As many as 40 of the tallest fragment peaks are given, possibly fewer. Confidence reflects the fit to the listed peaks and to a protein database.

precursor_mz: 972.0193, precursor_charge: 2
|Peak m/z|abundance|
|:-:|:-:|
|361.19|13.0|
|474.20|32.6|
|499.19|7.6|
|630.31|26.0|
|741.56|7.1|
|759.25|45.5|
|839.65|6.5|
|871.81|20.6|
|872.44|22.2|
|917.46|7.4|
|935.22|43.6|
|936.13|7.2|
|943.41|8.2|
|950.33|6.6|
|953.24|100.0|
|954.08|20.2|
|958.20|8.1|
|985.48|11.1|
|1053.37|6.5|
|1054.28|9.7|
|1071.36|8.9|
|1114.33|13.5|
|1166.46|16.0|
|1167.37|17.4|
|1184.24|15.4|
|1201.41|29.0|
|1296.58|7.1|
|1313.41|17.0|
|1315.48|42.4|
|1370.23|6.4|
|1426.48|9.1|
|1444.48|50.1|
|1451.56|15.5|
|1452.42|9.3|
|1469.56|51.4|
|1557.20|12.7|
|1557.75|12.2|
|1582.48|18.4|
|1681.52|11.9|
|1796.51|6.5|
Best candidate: VTGGAIENSELIEGVIVDK
Conf.: 99%
Modifications: none
Formula: C84H143N21O31
Theoretical neutral mass: 1942.0259 Da
Precursor mass error: -0.9 ppm
Intensity explained: 72%
Cleavages seen: 15 of 18
Protein match: Thermosome subunit alpha (thsA, Q9HN70)
Residues: 202-220
Species: Halobacterium salinarum
Observed mass: 1942.024 Da
Residues whose order the peaks leave open: V1-T2, G3-A5
Fragment assignments: 1469.56 b15, 1444.48 y13, 759.25 y7, 1315.48 y12, 474.20 y4, 1201.41 y11, 630.31 y6, 872.44 y8, 871.81 y17^2, 1582.48 b16, 1167.37 b12-NH3, 1313.41 b13, 1166.46 b12-H2O, 1451.56 b15-H2O, 1184.24 b12, 1114.33 y10, 361.19 y3, 1557.75 y14, 1681.52 b17, 985.48 y9, 1054.28 b11-NH3, 1452.42 b15-H2O M+1, 1426.48 y13-H2O, 1071.36 b11, 958.20 b10, 499.19 b6, 1296.58 b13-NH3, 1796.51 b18, 1053.37 b11-H2O, 1370.23 b14

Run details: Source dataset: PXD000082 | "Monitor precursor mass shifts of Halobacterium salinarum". The study covers Halobacterium salinarum and Homo sapiens. The study monitors systematic precursor mass shifts in high-resolution LC-MS/MS proteomics data, using tryptic digests of Halobacterium salinarum NRC-1 lysates, including a gas vesicle-depleted lysate, and human lung adenocarcinoma cell line lysates. This run is a gas vesicle-depleted lysate of H. salinarum NRC-1. Cells lysed; gas vesicles removed by flotation and ultracentrifugation (GV-depleted lysate); proteins trypsin-digested, C18 spin-column cleanup; LC-MS/MS on LTQ-Orbitrap XL, SEQUEST search. Sample conditions: strain: NRC-1; material: gas vesicle-depleted cell lysate; medium: complex Halobacterium medium with trace metals (CM+). Protease for the digest: trypsin. Fragmentation used: CID. Expect fragment mass errors of up to 0.5 m/z.